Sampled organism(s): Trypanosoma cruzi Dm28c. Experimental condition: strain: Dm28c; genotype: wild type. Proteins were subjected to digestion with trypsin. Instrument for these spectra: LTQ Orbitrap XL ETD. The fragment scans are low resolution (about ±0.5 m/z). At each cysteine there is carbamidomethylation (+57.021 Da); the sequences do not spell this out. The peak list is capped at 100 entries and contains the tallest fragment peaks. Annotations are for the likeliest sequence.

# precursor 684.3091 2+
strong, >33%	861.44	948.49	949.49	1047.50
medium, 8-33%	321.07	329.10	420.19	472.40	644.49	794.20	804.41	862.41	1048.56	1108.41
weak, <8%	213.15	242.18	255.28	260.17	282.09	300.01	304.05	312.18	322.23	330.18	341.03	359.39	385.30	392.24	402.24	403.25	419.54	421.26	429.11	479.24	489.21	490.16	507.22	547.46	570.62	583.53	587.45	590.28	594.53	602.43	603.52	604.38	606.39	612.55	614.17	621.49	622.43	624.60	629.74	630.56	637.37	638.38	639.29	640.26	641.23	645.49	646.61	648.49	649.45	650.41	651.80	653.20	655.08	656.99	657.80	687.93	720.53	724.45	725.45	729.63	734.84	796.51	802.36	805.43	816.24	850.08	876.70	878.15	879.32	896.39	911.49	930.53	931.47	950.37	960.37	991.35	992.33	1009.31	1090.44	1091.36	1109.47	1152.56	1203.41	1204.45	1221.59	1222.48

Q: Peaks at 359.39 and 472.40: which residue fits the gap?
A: The separation is 113.01, consistent with leucine or isoleucine (L/I) at residue mass 113.08.

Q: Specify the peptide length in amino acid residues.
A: 12 residues.

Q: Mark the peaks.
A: 242.18 = y2-18 | 260.17 = y2 | 321.07 = b2 | 359.39 = y3 | 392.24 = a3 | 420.19 = b3 | 421.26 = b3 M+1 | 472.40 = y4 | 479.24 = a4 | 489.21 = b4-18 | 507.22 = b4 | 587.45 = y5 | 644.49 = y6 | 645.49 = y6 M+1 | 804.41 = y7 | 805.43 = y7 M+1 | 861.44 = y8 | 862.41 = y8 M+1 | 930.53 = y9-18 | 931.47 = y9-17 | 948.49 = y9 | 949.49 = y9 M+1 | 991.35 = b9-18 | 1009.31 = b9 | 1047.50 = y10 | 1048.56 = y10 M+1 | 1090.44 = b10-18 | 1091.36 = b10-18 M+1 | 1108.41 = b10 | 1109.47 = b10 M+1 | 1221.59 = b11 | 1222.48 = b11 M+1

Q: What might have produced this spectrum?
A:
  CCVSGCGDLVIK - very high

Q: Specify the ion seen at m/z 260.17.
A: The signal at m/z 260.17 corresponds to y2, namely the last 2 residues (IK), charge 1+.